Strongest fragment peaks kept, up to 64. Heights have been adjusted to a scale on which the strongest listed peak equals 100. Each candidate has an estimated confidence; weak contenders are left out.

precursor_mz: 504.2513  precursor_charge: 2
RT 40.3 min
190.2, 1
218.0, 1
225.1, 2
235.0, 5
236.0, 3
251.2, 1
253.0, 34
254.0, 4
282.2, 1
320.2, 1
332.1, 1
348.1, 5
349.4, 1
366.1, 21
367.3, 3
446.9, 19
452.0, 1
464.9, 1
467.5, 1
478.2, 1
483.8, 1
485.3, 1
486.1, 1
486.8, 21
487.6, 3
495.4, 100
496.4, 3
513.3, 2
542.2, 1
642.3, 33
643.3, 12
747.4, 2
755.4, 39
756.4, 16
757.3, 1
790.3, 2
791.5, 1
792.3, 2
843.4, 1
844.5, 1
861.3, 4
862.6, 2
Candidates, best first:
1. DHLFYNAK (confidence 0.99)
Modifications: none
Calculated monoisotopic mass: 1006.4872 Da
Error: +0.8 ppm
Explained intensity: 81%
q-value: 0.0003
Source protein: Uncharacterized protein (HNR31_000667, A0A7V9Z4S7)
Protein positions: 292-299
Protein's organism: Thermaerobacillus caldiproteolyticus
Observed mass: 1006.488 Da
Order not fixed by the main ion series: F4-A7
Fragment annotation:
235.0,b(2)-H2O
253.0,b(2)
348.1,b(3)-H2O
366.1,b(3)
367.3,b(3) isotope
446.9,y(7)++
495.4,parent-H2O++
642.3,y(5)
643.3,y(5) isotope
755.4,y(6)
756.4,y(6) isotope
861.3,b(7)

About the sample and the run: Species: Thermaerobacillus caldiproteolyticus. Recorded for this sample: strain: 1A02591; material: culture supernatant (secretome); medium: casein medium (0.3% casein, 0.2% yeast extract, artificial seawater, pH 7.5); time: 12 h growth at 55°C; extract: TCA/acetone precipitated proteins, trypsin digest; genome: JAEILW000000000. Cleaved with trypsin. Fragmentation by CID; spectra measured on LTQ Orbitrap Elite. Fragment tolerance: 0.5 m/z.